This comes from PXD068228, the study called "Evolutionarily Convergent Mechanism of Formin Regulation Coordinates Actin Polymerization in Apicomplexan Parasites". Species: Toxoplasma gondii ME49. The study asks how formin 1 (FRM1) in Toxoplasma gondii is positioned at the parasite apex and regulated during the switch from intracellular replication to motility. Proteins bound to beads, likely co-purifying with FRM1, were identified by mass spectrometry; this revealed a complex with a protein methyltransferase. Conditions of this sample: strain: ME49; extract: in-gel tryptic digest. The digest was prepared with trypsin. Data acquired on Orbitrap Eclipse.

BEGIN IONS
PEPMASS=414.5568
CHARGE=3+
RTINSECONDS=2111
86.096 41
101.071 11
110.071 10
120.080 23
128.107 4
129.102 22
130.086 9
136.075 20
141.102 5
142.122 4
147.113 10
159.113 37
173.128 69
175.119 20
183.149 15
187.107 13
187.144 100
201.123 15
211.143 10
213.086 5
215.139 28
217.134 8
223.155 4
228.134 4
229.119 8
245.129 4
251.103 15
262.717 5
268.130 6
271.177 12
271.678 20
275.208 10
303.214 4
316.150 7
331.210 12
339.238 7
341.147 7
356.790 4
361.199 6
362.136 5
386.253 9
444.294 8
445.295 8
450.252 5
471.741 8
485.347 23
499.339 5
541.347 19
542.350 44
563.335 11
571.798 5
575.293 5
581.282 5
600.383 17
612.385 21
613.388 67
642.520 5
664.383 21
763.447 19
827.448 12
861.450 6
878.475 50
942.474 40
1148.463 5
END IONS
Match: VSIDYTIM[Oxidation]KR
Confidence in the match: confident, 99%
Mods: oxidation on M8 | Matched intensity: 33% | Cleavages seen: 9 of 9 | Measured neutral mass: 1240.649 Da | Order not shown by the fragments: none
Assigned peaks: 878.475: y7-CH4SO, 86.096: Imm-L/I, 942.474: y7, 159.113: a2, 664.383: y5, 175.119: y1, 136.075: Imm-Y, 763.447: y6-CH4SO, 600.383: y5-CH4SO, 187.107: b2, 827.448: y6, 563.335: y4, 386.253: y3-CH4SO, 471.741: y7 2+, 316.150: internal SID, 450.252: y3, 499.339: y4-CH4SO, 571.798: y9 2+, 303.214: y2
Probable second peptide in the scan: TIAPIVGR [z=2] - 215.139: b2, 331.210: y3, 444.294: y4, 541.347: y5, 612.385: y6